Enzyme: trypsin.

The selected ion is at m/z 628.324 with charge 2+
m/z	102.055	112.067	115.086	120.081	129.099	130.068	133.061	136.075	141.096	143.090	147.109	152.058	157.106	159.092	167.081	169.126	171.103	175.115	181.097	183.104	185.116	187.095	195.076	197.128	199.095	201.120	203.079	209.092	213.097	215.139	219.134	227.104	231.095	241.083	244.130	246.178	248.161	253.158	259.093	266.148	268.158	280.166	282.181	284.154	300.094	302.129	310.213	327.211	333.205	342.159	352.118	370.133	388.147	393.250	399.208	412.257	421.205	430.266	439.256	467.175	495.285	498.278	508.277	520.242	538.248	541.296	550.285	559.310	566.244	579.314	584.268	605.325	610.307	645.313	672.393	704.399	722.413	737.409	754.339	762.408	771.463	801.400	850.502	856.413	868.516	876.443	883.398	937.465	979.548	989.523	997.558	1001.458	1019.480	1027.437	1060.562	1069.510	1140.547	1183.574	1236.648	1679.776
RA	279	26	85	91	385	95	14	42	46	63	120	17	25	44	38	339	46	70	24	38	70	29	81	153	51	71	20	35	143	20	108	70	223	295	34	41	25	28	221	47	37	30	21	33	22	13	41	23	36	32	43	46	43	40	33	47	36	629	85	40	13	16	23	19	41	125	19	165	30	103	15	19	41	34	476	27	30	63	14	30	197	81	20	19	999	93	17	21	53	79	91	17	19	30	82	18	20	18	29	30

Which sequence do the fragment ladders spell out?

With m/z 628.324 and charge 2+, the precursor has a neutral mass of 1254.633 Da.

y series, reading in from the C-terminus, initial value water plus a proton (19.018):
y ion 430.266: +411.248 = an unread stretch
y ion 559.310: +129.044 = E
y ion 672.393: +113.083 = L/I
y ion 771.463: +99.070 = V
y ion 868.516: +97.053 = P
y ion 997.558: +129.042 = E
The whole peptide (MH+) lies 258.08 above the last y ion, matching a mass that would fit E + E

From these steps alone: (258.08 Da)EPVLE(411.248 Da). Leu and Ile weigh the same, so both are written L.

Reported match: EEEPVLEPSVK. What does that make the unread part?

258.08: EE, 258.085 by calculation
411.248: PSVK, 411.248 by calculation
Peptide mass: 1254.634 Da (calculated).

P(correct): 99%
Identified fragments: 102.055 a1, 197.128 internal PV, 209.092 internal EP-H2O, 227.104 internal EP, 231.095 a2, 241.083 b2-H2O, 259.093 b2, 310.213 internal PVL, 412.257 y4-H2O, 430.266 y4, 439.256 internal EPVL, 467.175 b4-H2O, 541.296 y5-H2O, 559.310 y5, 566.244 b5-H2O, 672.393 y6, 771.463 y7, 850.502 y8-H2O, 868.516 y8, 979.548 y9-H2O, 997.558 y9